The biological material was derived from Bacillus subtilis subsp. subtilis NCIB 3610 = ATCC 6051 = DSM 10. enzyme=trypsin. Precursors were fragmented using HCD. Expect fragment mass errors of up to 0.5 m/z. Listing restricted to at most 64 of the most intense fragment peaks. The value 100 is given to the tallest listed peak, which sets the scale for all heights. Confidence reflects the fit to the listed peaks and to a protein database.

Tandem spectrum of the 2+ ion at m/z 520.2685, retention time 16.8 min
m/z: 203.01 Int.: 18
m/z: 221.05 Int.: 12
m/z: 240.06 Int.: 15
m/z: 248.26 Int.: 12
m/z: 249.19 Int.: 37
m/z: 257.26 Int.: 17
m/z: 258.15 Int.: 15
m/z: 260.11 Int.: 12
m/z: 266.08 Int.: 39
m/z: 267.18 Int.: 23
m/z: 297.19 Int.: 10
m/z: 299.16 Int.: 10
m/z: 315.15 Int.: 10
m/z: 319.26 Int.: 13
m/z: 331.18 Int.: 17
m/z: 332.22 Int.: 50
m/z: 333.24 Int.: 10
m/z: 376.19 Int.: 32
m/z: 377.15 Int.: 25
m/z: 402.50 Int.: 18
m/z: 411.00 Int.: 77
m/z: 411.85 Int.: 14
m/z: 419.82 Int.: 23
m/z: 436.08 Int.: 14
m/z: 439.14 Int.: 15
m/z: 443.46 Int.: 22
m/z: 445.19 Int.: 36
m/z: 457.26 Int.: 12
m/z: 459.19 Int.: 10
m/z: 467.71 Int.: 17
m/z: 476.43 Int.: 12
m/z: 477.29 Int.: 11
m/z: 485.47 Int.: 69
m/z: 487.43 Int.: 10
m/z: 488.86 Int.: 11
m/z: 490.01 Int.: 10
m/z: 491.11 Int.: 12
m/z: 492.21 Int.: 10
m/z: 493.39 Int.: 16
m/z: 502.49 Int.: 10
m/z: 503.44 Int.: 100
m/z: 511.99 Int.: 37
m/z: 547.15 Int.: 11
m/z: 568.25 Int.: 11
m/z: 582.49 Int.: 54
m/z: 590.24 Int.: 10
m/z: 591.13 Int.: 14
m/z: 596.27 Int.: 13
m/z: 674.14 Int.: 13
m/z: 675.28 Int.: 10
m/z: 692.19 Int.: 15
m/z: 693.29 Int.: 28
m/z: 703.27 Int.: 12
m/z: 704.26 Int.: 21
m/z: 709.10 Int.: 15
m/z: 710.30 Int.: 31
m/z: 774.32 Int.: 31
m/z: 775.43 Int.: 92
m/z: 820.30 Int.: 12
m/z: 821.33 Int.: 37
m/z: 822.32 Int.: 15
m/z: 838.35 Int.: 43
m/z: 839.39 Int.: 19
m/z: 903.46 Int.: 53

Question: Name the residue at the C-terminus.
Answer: Arginine, R.

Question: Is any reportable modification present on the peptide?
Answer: Nope.

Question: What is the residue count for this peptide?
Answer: The peptide is 9 residues long.

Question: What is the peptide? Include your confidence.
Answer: HQAIVDSNR - 98%

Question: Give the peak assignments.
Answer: {"b2": 266.08, "b3-H2O": 319.26, "y3": 376.19, "y4": 491.11, "y5": 590.24, "y6": 703.27, "y7": 774.32}

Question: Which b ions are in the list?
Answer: b2.

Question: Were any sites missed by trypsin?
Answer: Missed cleavages: none.

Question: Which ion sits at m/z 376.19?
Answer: At m/z 376.19: y3, corresponding to the last 3 residues (SNR), charge 1+.